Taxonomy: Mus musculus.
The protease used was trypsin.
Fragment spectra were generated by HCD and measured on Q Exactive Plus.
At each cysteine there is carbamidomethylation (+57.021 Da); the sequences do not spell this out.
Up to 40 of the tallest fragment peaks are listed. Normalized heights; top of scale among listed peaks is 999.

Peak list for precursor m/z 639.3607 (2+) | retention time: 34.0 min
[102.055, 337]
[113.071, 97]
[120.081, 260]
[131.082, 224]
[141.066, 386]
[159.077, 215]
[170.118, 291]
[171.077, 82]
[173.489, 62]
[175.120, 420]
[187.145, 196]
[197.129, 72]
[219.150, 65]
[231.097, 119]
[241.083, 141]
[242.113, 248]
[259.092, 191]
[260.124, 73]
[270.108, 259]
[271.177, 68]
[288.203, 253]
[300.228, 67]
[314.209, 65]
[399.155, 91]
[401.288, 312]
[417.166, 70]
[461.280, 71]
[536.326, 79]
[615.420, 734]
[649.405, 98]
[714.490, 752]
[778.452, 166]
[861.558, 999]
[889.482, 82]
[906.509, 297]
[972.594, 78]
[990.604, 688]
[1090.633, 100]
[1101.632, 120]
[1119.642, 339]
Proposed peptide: GTEEFVK[hydroxyisobutyryl]ILR - 0.90
Modifications: hydroxyisobutyrylation on K7
Precursor mass error: +3.2 ppm
Cleavages seen: 8 of 9
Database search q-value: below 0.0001
Protein: Sodium channel regulatory subunit beta-1 (Scn1b, P97952)
Protein's organism: Mus musculus
Observed mass: 1276.707 Da
What each peak is: y6 at 861.558, y5 at 714.490, y4 at 615.420, y7 at 990.604, y1 at 175.120, b2-H2O at 141.066, y8 at 1119.642, immonium E at 102.055, y3 at 401.288, immonium F at 120.081, b3-H2O at 270.108, y2 at 288.203, a2 at 131.082, b2 at 159.077, EE internal at 259.092, EE-H2O internal at 241.083, y8-H2O at 1101.632, TE internal at 231.097, b4-H2O at 399.155, y7-H2O at 972.594, a3 at 260.124, FVK[hydroxyisobutyryl] internal at 461.280, b4 at 417.166, y2-NH3 at 271.177, VK[hydroxyisobutyryl] internal at 314.209